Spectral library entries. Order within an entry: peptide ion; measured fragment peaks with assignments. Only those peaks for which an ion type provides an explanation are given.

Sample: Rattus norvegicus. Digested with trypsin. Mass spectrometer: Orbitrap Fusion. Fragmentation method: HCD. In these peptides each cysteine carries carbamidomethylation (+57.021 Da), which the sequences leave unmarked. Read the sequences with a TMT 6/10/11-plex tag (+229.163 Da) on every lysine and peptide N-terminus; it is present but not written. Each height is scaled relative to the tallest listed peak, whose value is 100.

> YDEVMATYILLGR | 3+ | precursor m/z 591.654
1039.496 [8] <b7>
1021.486 [16] <b7-18>
938.448 [14] <b6>
906.539 [15] <y8>
867.412 [32] <b5>
835.503 [26] <y7>
736.372 [94] <b4>
734.455 [31] <y6>
708.377 [19] <a4>
637.303 [100] <b3>
609.308 [20] <a3>
571.393 [42] <y5>
508.261 [43] <b2>
458.309 [49] <y4>
441.283 [7] <y4-17>
365.239 [15] <a1>
345.225 [25] <y3>
328.198 [9] <y3-17>
232.140 [13] <y2>
230.170 [44] <intact tag>
215.114 [10] <y2-17>
175.119 [48] <y1>
158.092 [18] <y1-17>
136.076 [43] <imm(Y)>
Match confidence: very strong, 99%

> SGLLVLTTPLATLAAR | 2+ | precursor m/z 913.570
1339.829 [15] <y13>
1226.745 [23] <y12>
1127.677 [30] <y11>
1014.594 [19] <y10>
996.629 [14] <b8-18>
895.581 [12] <b7-18>
812.546 [23] <b6>
812.497 [27] <y8>
699.460 [66] <b5>
671.465 [10] <a5>
600.392 [99] <b4>
572.397 [21] <a4>
567.351 [6] <int. PLATLA>
531.325 [7] <y5>
487.308 [100] <b3>
459.313 [62] <a3>
430.277 [7] <y4>
383.229 [15] <int. TPLA>
374.224 [57] <b2>
346.229 [9] <a2>
317.202 [15] <b1>
300.167 [7] <y3-17>
289.207 [15] <a1>
284.197 [6] <int. GLL>
282.181 [33] <int. PLA>
230.170 [95] <intact tag>
229.130 [6] <y2-17>
211.144 [28] <int. PL>
183.149 [57] <int. PL-28>
175.119 [38] <y1>
158.092 [11] <y1-17>
Match confidence: very strong, 99%